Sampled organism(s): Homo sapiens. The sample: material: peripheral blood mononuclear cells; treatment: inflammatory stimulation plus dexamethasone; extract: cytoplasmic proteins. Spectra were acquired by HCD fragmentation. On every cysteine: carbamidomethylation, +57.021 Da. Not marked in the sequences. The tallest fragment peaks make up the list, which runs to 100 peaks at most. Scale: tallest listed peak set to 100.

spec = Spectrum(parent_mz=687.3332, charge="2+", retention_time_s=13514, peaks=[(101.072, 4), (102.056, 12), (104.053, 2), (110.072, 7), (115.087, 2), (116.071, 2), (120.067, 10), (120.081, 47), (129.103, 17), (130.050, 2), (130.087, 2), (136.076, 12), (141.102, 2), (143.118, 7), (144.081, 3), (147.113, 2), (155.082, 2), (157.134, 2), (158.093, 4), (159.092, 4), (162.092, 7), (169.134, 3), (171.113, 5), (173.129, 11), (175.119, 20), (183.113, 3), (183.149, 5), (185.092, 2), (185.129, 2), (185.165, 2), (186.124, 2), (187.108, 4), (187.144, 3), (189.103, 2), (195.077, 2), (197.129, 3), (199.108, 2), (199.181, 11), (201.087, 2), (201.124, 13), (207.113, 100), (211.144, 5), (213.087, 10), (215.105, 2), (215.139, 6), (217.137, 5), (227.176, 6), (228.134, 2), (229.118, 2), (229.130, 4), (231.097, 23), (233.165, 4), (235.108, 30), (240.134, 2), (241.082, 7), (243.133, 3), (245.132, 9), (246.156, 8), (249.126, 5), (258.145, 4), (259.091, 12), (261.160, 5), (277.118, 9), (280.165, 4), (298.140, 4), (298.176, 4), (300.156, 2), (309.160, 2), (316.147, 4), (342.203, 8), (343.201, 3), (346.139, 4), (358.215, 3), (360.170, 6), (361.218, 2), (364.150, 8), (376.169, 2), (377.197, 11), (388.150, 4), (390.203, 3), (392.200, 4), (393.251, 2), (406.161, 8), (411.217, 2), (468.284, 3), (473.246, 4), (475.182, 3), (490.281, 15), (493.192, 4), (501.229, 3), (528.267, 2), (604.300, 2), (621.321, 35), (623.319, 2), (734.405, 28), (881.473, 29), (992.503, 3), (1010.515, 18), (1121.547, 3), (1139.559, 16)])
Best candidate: SFEEFIMLMAR
Assignment confidence: secure
Alternatives: none found
Modifications: none | Chemical formula: C62H96N14O17S2 | Calculated mass: 1372.6519 Da | Error: -0.1 ppm | Cleavages seen: 9 of 10 | Protein: Protein S100-A9 (S100A9, P06702) | Residues: 75-85 | Protein's organism: Homo sapiens
Ions assigned:
102.06: E immonium
104.05: M immonium
120.08: F immonium
158.09: y(1)-NH3
175.12: y(1)
207.11: a(2)
217.14: internal-IM-CO
229.13: y(2)-NH3
231.10: internal-EE-CO
233.17: internal-FI-CO
235.11: b(2)
241.08: internal-EE-H2O
245.13: internal-IM
246.16: y(2)
259.09: internal-EE
261.16: internal-FI
277.12: internal-FE
346.14: b(3)-H2O
358.22: internal-IML
360.17: y(3)-NH3
364.15: b(3)
377.20: y(3)
388.15: internal-FEE-H2O
390.20: internal-EFI
392.20: internal-FIM
406.16: internal-FEE
475.18: b(4)-H2O
490.28: y(4)
493.19: b(4)
604.30: y(5)-NH3
621.32: y(5)
734.41: y(6)
881.47: y(7)
992.50: y(8)-H2O
1010.52: y(8)
1121.55: y(9)-H2O
1139.56: y(9)